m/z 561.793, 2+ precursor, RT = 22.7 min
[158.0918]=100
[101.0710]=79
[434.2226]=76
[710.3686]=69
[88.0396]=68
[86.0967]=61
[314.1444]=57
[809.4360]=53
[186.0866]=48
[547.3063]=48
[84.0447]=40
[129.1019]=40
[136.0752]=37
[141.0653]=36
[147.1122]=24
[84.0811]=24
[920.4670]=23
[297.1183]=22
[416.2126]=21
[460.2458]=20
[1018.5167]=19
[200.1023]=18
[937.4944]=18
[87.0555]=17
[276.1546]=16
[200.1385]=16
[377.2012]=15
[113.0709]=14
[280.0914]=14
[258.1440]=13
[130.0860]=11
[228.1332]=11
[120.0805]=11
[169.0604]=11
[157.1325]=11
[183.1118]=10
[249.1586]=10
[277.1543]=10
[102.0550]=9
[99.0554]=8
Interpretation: NAQVYIGTEK
ID confidence: 99%
Modified residues: none; Formula: C49H79N13O17; Theoretical neutral mass: 1121.5717 Da; Bonds covered: 8 of 9; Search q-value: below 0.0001; Protein: Acetyl-coa carboxylase (ACC1, B7G7S4); Taxon: Phaeodactylum tricornutum; Neutral mass: 1121.571 Da
Marked peaks: y1 at 147.1122, y2 at 276.1546, y3 at 377.2012, y4 at 434.2226, y5 at 547.3063, y6 at 710.3686, y7 at 809.4360, y8 at 937.4944, b2 at 186.0866, b3 at 314.1444, y1-H2O at 129.1019, y1-NH3 at 130.0860, y2-H2O at 258.1440, y4-H2O at 416.2126, y8-NH3 at 920.4670, y8-H2O++ at 460.2458, b2-NH3 at 169.0604, b3-NH3 at 297.1183, a1 at 87.0555, a2 at 158.0918, AQ internal at 200.1023, QV-CO internal at 200.1385, QV internal at 228.1332, YI-CO internal at 249.1586, YI internal at 277.1543, immonium E-H2O at 84.0447, immonium K-NH3 at 84.0811, immonium L/I at 86.0967, immonium Q at 101.0710, immonium E at 102.0550, immonium Y at 136.0752

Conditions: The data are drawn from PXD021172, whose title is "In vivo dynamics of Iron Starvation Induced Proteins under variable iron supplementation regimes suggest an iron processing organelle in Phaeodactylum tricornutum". The origin of the sample is Phaeodactylum tricornutum. The sample: material: cells. The enzyme used for digestion was trypsin. Spectra from Q Exactive Plus.